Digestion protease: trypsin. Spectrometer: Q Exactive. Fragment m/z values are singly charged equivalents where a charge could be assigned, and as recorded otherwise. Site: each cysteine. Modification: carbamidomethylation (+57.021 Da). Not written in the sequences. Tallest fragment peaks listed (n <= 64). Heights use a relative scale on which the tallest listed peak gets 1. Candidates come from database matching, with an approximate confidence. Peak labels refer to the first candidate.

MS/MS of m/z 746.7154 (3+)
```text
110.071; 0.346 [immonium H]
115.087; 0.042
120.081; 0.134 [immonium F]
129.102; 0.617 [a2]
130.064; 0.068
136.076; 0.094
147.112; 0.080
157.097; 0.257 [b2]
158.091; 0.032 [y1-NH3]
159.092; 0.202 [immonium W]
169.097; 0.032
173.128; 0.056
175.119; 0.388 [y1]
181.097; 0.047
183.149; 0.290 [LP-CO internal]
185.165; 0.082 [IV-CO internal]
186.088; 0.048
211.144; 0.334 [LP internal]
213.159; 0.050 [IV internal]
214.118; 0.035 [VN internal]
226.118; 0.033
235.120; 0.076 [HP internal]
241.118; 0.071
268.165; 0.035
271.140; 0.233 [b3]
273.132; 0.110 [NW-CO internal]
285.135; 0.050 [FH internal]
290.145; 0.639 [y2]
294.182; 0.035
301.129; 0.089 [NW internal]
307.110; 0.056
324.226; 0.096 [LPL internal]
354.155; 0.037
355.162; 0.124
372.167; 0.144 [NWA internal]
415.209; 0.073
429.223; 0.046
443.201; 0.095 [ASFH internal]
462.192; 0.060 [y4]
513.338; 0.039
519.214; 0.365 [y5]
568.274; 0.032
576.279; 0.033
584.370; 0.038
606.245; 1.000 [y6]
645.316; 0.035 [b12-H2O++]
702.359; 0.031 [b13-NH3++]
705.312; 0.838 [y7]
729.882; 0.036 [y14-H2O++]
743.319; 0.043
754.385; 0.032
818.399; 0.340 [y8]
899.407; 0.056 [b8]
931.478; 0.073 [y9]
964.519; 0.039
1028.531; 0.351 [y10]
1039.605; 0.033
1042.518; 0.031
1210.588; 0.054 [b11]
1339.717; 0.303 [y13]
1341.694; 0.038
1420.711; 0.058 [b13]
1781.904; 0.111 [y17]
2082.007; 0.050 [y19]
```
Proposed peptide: GVNWASFHPTLPLIVSGGDDR [99%]
Mods: none; Formula: C101H152N28O30; Calculated mass: 2237.1229 Da; Precursor mass error: +0.6 ppm; Bonds covered: 13 of 20; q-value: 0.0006; Protein match: Coatomer subunit alpha (DASC09_006760, A0AAV5QF46); Residues: 219-239